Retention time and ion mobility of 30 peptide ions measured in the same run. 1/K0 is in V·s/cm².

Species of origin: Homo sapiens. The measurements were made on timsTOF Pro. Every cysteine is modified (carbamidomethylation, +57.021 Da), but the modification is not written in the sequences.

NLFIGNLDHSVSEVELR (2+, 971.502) RT 72.8 min; 1/K0 = 1.196
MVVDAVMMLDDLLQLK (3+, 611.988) RT 112.6 min; 1/K0 = 0.930
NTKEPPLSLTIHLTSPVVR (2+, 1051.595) RT 63.6 min; 1/K0 = 1.252
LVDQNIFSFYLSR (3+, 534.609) RT 88.7 min; 1/K0 = 0.818
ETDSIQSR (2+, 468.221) RT 6.4 min; 1/K0 = 0.799
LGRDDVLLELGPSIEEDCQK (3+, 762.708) RT 71.1 min; 1/K0 = 0.915
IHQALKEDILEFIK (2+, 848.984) RT 64.8 min; 1/K0 = 1.141
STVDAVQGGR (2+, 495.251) RT 18.1 min; 1/K0 = 0.807
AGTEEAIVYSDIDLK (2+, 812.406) RT 63.2 min; 1/K0 = 1.052
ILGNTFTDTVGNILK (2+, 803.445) RT 83.4 min; 1/K0 = 1.092
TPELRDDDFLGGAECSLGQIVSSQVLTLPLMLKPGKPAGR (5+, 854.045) RT 104.4 min; 1/K0 = 1.014
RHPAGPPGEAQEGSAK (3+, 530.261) RT 3.9 min; 1/K0 = 0.794
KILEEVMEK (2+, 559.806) RT 34.9 min; 1/K0 = 0.906
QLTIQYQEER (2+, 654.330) RT 38.5 min; 1/K0 = 0.954
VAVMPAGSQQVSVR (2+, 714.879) RT 41.9 min; 1/K0 = 1.003
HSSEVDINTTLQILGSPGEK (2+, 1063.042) RT 67.9 min; 1/K0 = 1.202
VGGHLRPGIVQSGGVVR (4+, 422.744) RT 32.3 min; 1/K0 = 0.783
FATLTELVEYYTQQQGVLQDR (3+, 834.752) RT 103.3 min; 1/K0 = 1.018
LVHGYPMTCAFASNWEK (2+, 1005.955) RT 60.2 min; 1/K0 = 1.167
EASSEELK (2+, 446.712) RT 6.7 min; 1/K0 = 0.809
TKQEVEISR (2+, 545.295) RT 15.3 min; 1/K0 = 0.847
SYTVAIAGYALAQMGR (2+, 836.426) RT 79.3 min; 1/K0 = 1.206
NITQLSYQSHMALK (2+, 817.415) RT 46.4 min; 1/K0 = 1.091
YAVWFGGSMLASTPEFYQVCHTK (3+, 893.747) RT 86.7 min; 1/K0 = 1.072
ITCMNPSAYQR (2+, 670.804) RT 34.1 min; 1/K0 = 0.950
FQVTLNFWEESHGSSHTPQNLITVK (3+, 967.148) RT 75.4 min; 1/K0 = 1.105
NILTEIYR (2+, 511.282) RT 60.0 min; 1/K0 = 0.865
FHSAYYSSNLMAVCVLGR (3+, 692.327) RT 67.6 min; 1/K0 = 0.902
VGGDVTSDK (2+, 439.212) RT 9.6 min; 1/K0 = 0.777
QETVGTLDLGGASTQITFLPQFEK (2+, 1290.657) RT 93.2 min; 1/K0 = 1.348